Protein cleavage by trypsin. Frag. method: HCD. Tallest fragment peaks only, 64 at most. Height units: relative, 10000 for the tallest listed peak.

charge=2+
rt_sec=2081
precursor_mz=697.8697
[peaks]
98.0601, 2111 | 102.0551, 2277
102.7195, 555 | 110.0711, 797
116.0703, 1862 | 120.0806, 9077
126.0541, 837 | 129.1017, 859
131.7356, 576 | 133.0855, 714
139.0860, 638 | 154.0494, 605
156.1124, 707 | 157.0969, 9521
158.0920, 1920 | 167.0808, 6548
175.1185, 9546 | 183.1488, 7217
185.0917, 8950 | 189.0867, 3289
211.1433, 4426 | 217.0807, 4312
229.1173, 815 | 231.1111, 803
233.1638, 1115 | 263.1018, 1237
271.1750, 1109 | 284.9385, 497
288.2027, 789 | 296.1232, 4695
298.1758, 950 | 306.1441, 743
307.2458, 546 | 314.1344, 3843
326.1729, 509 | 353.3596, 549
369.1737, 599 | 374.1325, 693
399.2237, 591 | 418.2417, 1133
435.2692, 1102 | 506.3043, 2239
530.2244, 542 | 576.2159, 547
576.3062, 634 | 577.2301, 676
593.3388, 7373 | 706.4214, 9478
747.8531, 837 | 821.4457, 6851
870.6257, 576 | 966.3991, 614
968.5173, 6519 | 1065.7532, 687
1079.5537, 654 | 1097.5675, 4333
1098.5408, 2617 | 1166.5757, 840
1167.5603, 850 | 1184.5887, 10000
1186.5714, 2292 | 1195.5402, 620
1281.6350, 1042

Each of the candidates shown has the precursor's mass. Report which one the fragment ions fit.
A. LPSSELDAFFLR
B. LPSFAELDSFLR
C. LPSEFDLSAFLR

Candidate C. Counting the matched b and y ions gives 8 for A, 8 for B and 13 for C.

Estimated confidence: 99%
Marked peaks: Imm-E = 102.0551; Imm-F = 120.0806; PS-CO internal = 157.0969; y1-NH3 = 158.0920; PS-H2O internal = 167.0808; y1 = 175.1185; a2 = 183.1488; PS internal = 185.0917; SE-CO internal = 189.0867; b2 = 211.1433; SE internal = 217.0807; DL internal = 229.1173; FD internal = 263.1018; y2-NH3 = 271.1750; y2 = 288.2027; PSE-H2O internal = 296.1232; b3 = 298.1758; SAF internal = 306.1441; PSE internal = 314.1344; y3-NH3 = 418.2417; y3 = 435.2692; y4 = 506.3043; y5-NH3 = 576.3062; y5 = 593.3388; y6 = 706.4214; y7 = 821.4457; y8 = 968.5173; y9-H2O = 1079.5537; y9 = 1097.5675; y10-H2O = 1166.5757; y10-NH3 = 1167.5603; y10 = 1184.5887; y11 = 1281.6350